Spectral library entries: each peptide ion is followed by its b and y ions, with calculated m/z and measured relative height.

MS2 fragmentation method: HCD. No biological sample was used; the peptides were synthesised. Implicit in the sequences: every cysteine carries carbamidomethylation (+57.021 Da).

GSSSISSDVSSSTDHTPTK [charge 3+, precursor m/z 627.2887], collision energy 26
145.061	5.0 "b2"
319.125	3.0 "b4"
345.213	4.0 "y3"
432.209	2.0 "b5"
446.261	2.0 "y4"
487.233	1.0 "y9 2+"
530.749	3.0 "y10 2+"
580.283	5.0 "y11 2+"
583.320	1.0 "y5"
637.797	6.0 "y12 2+"
681.313	18.0 "y13 2+"
724.829	100.0 "y14 2+"
781.371	29.0 "y15 2+"
799.394	1.0 "y7"
824.887	21.0 "y16 2+"
868.403	18.0 "y17 2+"
886.427	2.0 "y8"
973.458	3.0 "y9"
1060.491	6.0 "y10"

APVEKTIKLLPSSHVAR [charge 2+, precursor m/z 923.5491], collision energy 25
169.097	3.0 "b2"
175.119	8.0 "y1"
246.156	3.0 "y2"
268.166	3.0 "b3"
397.208	17.0 "b4"
482.283	2.0 "y4"
525.303	24.0 "b5"
626.351	21.0 "b6"
725.449	18.0 "y13 2+"
739.435	29.0 "b7"
753.400	100.0 "y7"
789.970	16.0 "y14 2+"
839.504	5.0 "y15 2+"
866.484	46.0 "y8"
867.530	26.0 "b8"
888.031	13.0 "y16 2+"
979.568	44.0 "y9"
980.614	42.0 "b9"
1093.698	65.0 "b10"
1107.663	43.0 "y10"
1220.747	17.0 "y11"
1321.795	27.0 "y12"
1449.890	3.0 "y13"
1578.933	3.0 "y14"
1671.979	3.0 "b16"

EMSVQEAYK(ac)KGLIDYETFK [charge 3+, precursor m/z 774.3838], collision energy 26
147.113	7.0 "y1"
261.090	15.0 "b2"
294.181	6.0 "y2"
348.122	10.0 "b3"
395.229	10.0 "y3"
458.227	3.0 "y7 2+"
524.271	5.0 "y4"
607.327	20.0 "y10 2+"
647.311	6.0 "b11 2+"
687.335	19.0 "y5"
692.380	15.0 "y11 2+"
773.911	34.0 "y12 2+"
802.362	36.0 "y6"
809.430	49.0 "y13 2+"
873.951	67.0 "y14 2+"
915.446	36.0 "y7"
937.980	84.0 "y15 2+"
987.515	24.0 "y16 2+"
1028.530	6.0 "y8"
1031.031	100.0 "y17 2+"
1085.551	31.0 "y9"
1096.551	3.0 "y18 2+"
1213.646	15.0 "y10"
1383.752	5.0 "y11"

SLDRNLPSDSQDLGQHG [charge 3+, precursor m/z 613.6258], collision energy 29
201.123	12.5 "b2"
213.098	31.2 "y2"
350.193	6.2 "b6 2+"
398.178	37.5 "y4"
398.719	6.2 "b7 2+"
511.262	31.2 "y5"
570.749	31.2 "y11 2+"
586.294	25.0 "b5"
626.289	50.0 "y6"
627.291	12.5 "y12 2+"
699.378	100.0 "b6"
754.348	6.2 "y7"
819.877	12.5 "y15 2+"
841.380	12.5 "y8"
883.463	12.5 "b8"
956.407	12.5 "y9"
998.490	18.8 "b9"
1043.439	12.5 "y10"
1140.492	6.2 "y11"

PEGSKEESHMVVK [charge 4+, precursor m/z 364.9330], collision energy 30
147.113	100.0 "y1"
173.128	2.0 "y3 2+"
227.103	56.0 "b2"
238.649	4.0 "y4 2+"
246.181	60.0 "y2"
250.129	2.0 "b5 2+"
284.124	24.0 "b3"
307.178	16.0 "y5 2+"
314.650	5.0 "b6 2+"
327.814	6.0 "b9 3+"
345.250	33.0 "y3"
350.694	21.0 "y6 2+"
362.859	2.0 "y9 3+"
371.156	16.0 "b4"
371.494	2.0 "b10 3+"
391.869	4.0 "y10 3+"
410.876	10.0 "y11 3+"
415.215	3.0 "y7 2+"
476.290	39.0 "y4"
479.737	7.0 "y8 2+"
491.217	62.0 "b9 2+"
543.784	5.0 "y9 2+"
556.737	18.0 "b10 2+"
606.272	4.0 "b11 2+"
613.349	9.0 "y5"
615.811	3.0 "y11 2+"
700.381	9.0 "y6"
757.336	2.0 "b7"
844.368	3.0 "b8"
958.466	2.0 "y8"
981.427	3.0 "b9"

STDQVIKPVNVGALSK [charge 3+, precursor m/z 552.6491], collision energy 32
147.113	7.0 "y1"
189.087	36.0 "b2"
234.145	20.0 "y2"
304.114	6.0 "b3"
347.229	9.0 "y3"
418.266	5.0 "y4"
432.173	11.0 "b4"
442.764	23.0 "y9 2+"
475.287	34.0 "y5"
506.811	39.0 "y10 2+"
531.241	10.0 "b5"
563.353	13.0 "y11 2+"
574.356	13.0 "y6"
612.887	19.0 "y12 2+"
644.325	3.0 "b6"
676.917	16.0 "y13 2+"
688.399	22.0 "y7"
734.430	52.0 "y14 2+"
784.954	5.0 "y15 2+"
787.467	7.0 "y8"
884.520	100.0 "y9"
1012.615	16.0 "y10"
1082.584	2.0 "b10"
1125.699	8.0 "y11"
1224.767	1.0 "y12"

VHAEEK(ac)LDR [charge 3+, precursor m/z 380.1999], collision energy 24
175.119	25.0 "y1"
202.119	3.0 "y3 2+"
237.135	24.0 "b2"
287.171	11.0 "y4 2+"
290.146	55.0 "y2"
308.172	12.0 "b3"
368.685	5.0 "b6 2+"
403.230	100.0 "y3"
437.214	12.0 "b4"
520.262	2.0 "y8 2+"
566.257	16.0 "b5"
573.336	9.0 "y4"
736.362	11.0 "b6"

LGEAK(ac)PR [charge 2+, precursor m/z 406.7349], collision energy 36
171.113	14.0 "b2"
175.119	12.0 "y1"
272.172	34.0 "y2"
300.155	2.0 "b3"
371.193	4.0 "b4"
442.277	13.0 "y3"
513.314	54.0 "y4"
642.357	26.0 "y5"
699.378	100.0 "y6"

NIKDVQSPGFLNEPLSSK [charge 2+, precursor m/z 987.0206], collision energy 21
228.134	20.0 "b2"
321.177	9.0 "y3"
356.229	10.0 "b3"
471.256	37.0 "b4"
531.314	54.0 "y5"
570.325	41.0 "b5"
660.356	14.0 "y6"
698.383	51.0 "b6"
774.399	15.0 "y7"
785.415	87.0 "b7"
873.457	62.0 "y16 2+"
887.483	17.0 "y8"
929.999	14.0 "y17 2+"
1086.558	17.0 "b10"
1188.626	100.0 "y11"
1275.658	58.0 "y12"
1403.717	34.0 "y13"
1442.727	31.0 "b13"
1502.785	18.0 "y14"
1617.812	24.0 "y15"